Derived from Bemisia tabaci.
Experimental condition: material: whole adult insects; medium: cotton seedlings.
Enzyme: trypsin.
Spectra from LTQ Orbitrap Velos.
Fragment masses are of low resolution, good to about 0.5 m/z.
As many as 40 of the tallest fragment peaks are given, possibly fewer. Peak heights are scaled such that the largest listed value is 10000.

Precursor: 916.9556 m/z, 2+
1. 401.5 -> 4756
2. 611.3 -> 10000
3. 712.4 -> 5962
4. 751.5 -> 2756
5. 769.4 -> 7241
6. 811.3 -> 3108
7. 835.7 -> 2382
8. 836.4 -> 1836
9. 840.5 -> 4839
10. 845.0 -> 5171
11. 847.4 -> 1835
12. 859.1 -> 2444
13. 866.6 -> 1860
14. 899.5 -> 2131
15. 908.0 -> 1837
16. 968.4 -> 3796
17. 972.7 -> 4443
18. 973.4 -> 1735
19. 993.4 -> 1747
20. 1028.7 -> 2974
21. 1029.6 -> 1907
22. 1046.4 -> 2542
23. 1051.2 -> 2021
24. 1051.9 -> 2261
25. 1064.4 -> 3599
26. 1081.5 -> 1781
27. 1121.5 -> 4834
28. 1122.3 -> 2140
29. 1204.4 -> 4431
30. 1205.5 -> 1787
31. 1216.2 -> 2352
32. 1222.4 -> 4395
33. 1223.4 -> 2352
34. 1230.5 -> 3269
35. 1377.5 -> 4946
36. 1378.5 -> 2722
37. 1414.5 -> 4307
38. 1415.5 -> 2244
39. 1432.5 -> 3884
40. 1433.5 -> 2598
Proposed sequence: GSPTIFC[+45.9877]IQAGTPLPER
ID confidence: secure
Modifications: methylthio (MMTS) blocking on C7 | Chemical formula: C80H129N21O24S2 | Calculated mass: 1831.8961 Da | Precursor error: +0.3 ppm | Matched intensity: 65% | Cleavages seen: 10 of 16 | Order not fixed by the main ion series: G1-S2, P3-I5, P13-L14, P15-R17
Ions assigned: 401.5 [y3], 611.3 [y5], 712.4 [y6], 769.4 [y7], 840.5 [y8], 845.0 [y15(2+)], 847.4 [b8-18], 908.0 [precursor-18(2+)], 968.4 [y9], 993.4 [b9], 1046.4 [b10-18], 1064.4 [b10], 1081.5 [y10], 1121.5 [b11], 1122.3 [b11 iso1], 1222.4 [b12], 1223.4 [b12 iso1], 1230.5 [y11], 1377.5 [y12], 1378.5 [y12 iso1], 1432.5 [b14], 1433.5 [b14 iso1]